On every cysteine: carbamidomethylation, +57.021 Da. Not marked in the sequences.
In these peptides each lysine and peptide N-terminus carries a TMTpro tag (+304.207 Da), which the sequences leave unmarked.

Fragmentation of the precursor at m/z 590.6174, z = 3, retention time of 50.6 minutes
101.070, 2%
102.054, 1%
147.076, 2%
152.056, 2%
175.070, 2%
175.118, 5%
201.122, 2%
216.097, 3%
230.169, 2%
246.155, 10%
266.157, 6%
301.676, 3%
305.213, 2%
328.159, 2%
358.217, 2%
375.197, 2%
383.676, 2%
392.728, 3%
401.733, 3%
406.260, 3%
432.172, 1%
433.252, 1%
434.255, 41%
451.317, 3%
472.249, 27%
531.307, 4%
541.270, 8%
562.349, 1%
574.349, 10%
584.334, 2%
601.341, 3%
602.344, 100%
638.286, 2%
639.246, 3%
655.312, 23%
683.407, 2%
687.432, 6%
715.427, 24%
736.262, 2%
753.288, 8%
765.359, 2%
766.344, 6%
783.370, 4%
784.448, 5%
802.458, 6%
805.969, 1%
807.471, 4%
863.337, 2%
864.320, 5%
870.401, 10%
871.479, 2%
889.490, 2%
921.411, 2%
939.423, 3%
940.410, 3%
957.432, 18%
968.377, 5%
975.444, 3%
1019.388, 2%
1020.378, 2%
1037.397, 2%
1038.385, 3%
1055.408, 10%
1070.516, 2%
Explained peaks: y(1) +R (175.118), y(2) +A (246.155), y(3) +E (375.197), y(4) +P (472.249), y(5) +S(ph) (639.246), y(6) +N (753.288), y(8) +SQ (968.377), y(9) +S (1055.408), b(1) +E (434.255), b(2) +P (531.307), b(3) +A (602.344), b(4) +I (715.427), b(5) +S (802.458), b(6) +S (889.490), y(5)-H3PO4 (541.270), y(6)-H3PO4 (655.312), y(6)-NH3 (736.262), y(6)-H3PO4++ (328.159), y(7)-H3PO4 (783.370), y(7)-H2O (863.337), y(7)-NH3 (864.320), y(7)-H2O++ (432.172), y(8)-H3PO4 (870.401), y(9)-H3PO4 (957.432), y(9)-H2O (1037.397), y(9)-NH3 (1038.385), y(10)-H3PO4 (1070.516), b(3)-H2O (584.334), b(5)-H2O (784.448), b(6)-H2O (871.479), a(1) (406.260), a(3) (574.349), a(4) (687.432), internal SS-CO (147.076), internal SS (175.070), internal IS (201.122), internal SQ (216.097), Imm-Q (101.070), Imm-E (102.054), cleaved tag (305.213)
Interpretation: EPAISSQNS(ph)PEAR, 99%
Monoisotopic mass: 1768.8317 Da
Cleavages seen: 12 of 12
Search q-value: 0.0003
Precursor neutral mass: 1768.830 Da

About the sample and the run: Conditions of this sample: fraction: 1. enzyme=trypsin. Precursors were fragmented using HCD.